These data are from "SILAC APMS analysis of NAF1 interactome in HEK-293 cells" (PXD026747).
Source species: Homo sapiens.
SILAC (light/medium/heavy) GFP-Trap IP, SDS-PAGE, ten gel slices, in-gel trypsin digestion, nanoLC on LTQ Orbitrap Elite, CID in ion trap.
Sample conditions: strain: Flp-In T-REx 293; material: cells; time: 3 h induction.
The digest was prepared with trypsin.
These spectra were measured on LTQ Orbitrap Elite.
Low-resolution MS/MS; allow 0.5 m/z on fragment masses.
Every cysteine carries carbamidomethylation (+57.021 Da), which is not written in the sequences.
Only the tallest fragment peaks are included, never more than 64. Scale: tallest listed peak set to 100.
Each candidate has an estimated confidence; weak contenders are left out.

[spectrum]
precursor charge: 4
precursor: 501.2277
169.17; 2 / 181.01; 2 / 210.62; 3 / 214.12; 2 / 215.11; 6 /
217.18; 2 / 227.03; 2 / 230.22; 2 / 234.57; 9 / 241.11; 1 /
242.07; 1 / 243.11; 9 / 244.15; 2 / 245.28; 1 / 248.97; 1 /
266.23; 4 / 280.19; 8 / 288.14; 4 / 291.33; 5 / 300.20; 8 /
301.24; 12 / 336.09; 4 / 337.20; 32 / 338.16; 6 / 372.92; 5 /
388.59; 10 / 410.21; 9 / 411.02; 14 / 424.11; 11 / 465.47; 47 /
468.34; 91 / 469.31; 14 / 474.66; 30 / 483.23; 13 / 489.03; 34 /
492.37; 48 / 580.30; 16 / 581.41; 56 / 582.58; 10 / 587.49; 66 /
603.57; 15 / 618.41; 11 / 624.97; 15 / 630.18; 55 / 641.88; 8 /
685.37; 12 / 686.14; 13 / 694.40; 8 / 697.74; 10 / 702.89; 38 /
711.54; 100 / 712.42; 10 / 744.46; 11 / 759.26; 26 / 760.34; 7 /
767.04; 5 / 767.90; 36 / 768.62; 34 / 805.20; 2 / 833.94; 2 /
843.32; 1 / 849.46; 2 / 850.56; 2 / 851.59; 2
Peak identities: no ion series assigned
Assignment: unknown